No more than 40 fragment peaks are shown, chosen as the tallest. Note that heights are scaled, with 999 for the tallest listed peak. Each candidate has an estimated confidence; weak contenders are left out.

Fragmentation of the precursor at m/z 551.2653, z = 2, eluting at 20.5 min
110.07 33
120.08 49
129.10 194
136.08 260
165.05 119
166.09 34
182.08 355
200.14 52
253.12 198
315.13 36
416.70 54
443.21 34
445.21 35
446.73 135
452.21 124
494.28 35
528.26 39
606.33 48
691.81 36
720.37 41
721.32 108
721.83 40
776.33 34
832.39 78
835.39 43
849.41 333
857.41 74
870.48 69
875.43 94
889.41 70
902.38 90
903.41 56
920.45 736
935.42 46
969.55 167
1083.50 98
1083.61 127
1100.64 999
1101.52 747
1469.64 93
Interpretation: AKKDYNEAY [0.98]
Molecular formula: C49H72N12O17 | Theoretical neutral mass: 1100.5138 Da | Explained intensity: 52% | Organism: Homo sapiens | Measured neutral mass: 1100.516 Da | Order not shown by the fragments: A1-K2, K3-Y5
Peak labels: imm Y = 136.08, y1 = 182.08, b2 = 200.14, y2 = 253.12, int. NEA = 315.13, b7-NH3++ = 416.70, b8-NH3++ = 452.21, b5 = 606.33, b6 = 720.37, b7-NH3 = 832.39, b7 = 849.41, y7 = 902.38, b8 = 920.45, prec = 1101.52

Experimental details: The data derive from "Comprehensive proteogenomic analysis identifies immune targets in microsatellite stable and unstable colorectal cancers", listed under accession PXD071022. The sample was prepared from Homo sapiens. Sample details: material: primary tumor tissue (colon); clinical group: colorectal adenocarcinoma; extract: HLA class I peptides (W6/32 immunoprecipitation). The spectra come from peptides that were not subjected to protease digestion. MS/MS acquired on Orbitrap Ascend.